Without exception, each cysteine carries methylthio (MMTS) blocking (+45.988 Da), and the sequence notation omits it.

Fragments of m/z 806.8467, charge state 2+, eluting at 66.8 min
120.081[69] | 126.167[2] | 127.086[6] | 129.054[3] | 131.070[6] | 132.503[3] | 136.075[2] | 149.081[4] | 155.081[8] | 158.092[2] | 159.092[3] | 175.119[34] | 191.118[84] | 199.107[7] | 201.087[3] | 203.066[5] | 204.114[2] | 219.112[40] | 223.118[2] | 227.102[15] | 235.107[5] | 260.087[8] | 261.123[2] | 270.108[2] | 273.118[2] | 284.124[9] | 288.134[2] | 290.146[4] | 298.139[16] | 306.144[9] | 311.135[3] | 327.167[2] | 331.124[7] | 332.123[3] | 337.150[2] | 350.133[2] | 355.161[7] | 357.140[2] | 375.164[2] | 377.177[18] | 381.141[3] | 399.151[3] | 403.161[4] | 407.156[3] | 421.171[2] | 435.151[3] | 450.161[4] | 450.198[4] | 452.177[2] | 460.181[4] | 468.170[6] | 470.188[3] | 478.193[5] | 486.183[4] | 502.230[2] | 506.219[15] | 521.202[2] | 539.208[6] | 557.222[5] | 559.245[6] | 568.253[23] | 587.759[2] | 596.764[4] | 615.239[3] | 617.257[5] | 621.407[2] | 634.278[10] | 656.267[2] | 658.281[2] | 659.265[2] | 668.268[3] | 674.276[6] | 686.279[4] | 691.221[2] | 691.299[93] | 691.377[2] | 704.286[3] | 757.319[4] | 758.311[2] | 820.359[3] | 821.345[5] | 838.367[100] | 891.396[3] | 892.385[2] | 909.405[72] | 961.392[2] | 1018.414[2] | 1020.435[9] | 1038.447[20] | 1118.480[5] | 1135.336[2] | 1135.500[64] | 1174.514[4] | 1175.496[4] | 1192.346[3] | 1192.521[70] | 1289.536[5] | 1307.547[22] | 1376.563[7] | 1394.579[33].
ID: AFSDGPEAFGQESDR (99%)
Formula: C68H97N19O27; Precursor mass error: -0.8 ppm; Share of listed intensity explained: 90%; Bonds covered: 13 of 14; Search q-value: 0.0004; From protein: QLQ domain-containing protein (Mp_6g01160, A0AAF6BMA9); Taxon: Marchantia polymorpha; Precursor neutral mass: 1611.679 Da
Fragment matches: imm. F at 120.081; int GP-CO at 127.086; int GP at 155.081; y1-NH3 at 158.092; y1 at 175.119; a2 at 191.118; int PE-CO at 199.107; int EA at 201.087; int SD at 203.066; b2 at 219.112; int PE at 227.102; int FS at 235.107; int SDG at 260.087; int DGP at 270.108; y2-NH3 at 273.118; int GPE at 284.124; b3-H2O at 288.134; y2 at 290.146; int PEA at 298.139; b3 at 306.144; int FSD-H2O at 332.123; int FSD at 350.133; int GPEA at 355.161; int SDGP at 357.140; y3 at 377.177; int DGPE at 399.151; b4-H2O at 403.161; int FSDG at 407.156; b4 at 421.171; a5 at 450.198; b5-H2O at 460.181; b5 at 478.193; int PEAFG at 502.230; y4 at 506.219; y10-H2O++ at 559.245; y10++ at 568.253; y11-H2O++ at 587.759; y11++ at 596.764; y5-NH3 at 617.257; y5 at 634.278; y6-NH3 at 674.276; b7-H2O at 686.279; y6 at 691.299; b7 at 704.286; b8-H2O at 757.319; y7-H2O at 820.359; y7-NH3 at 821.345; y7 at 838.367; y8-H2O at 891.396; y8-NH3 at 892.385; y8 at 909.405; y9-H2O at 1020.435; y9 at 1038.447; y10-NH3 at 1118.480; y10 at 1135.500; y11-H2O at 1174.514; y11-NH3 at 1175.496; y11 at 1192.521; y12-H2O at 1289.536; y12 at 1307.547; y13-H2O at 1376.563; y13 at 1394.579

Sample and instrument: Species of origin: Marchantia polymorpha. The protein sample was treated with trypsin for digestion. Fragmentation by HCD; spectra measured on Orbitrap Exploris 480.